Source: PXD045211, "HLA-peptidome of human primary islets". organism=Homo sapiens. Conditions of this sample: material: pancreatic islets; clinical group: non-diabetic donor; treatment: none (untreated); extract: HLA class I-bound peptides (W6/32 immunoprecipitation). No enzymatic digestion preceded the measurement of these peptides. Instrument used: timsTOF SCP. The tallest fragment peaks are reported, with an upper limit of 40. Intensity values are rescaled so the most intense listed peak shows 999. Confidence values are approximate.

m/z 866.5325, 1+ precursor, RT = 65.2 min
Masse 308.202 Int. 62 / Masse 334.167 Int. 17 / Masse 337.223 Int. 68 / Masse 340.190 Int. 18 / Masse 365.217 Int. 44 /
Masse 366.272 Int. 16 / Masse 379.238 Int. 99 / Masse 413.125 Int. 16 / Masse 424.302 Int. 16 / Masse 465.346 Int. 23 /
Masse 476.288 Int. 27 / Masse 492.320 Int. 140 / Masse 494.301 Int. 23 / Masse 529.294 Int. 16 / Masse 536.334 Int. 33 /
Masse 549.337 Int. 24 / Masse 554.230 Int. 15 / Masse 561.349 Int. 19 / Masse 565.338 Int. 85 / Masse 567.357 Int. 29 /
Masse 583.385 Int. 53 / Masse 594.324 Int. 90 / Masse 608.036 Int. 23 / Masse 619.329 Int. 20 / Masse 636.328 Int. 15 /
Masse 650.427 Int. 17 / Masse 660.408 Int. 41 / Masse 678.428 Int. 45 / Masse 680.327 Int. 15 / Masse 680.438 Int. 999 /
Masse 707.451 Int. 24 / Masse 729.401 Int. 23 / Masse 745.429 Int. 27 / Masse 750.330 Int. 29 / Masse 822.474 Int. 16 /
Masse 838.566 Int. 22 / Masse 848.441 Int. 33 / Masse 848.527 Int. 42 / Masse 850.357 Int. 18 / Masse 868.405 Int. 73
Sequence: SVPPLALGL (prob. 99%)
Mods: none | Elemental formula: C41H71N9O11 | Error: -2.4 ppm | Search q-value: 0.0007 | Taxon: Homo sapiens | Observed mass: 865.525 Da | Order not shown by the fragments: S1-V2, P4-L5, G8-L9
Fragment annotation: internal PPL = 308.202 | internal PPLA = 379.238 | b(5)-H2O = 476.288 | internal PPLAL = 492.320 | b(5) = 494.301 | internal PPLALG = 549.337 | b(6) = 565.338 | y(6) = 583.385 | a(7) = 650.427 | b(7)-H2O = 660.408 | b(7) = 678.428 | y(7) = 680.438 | p-H2O = 848.527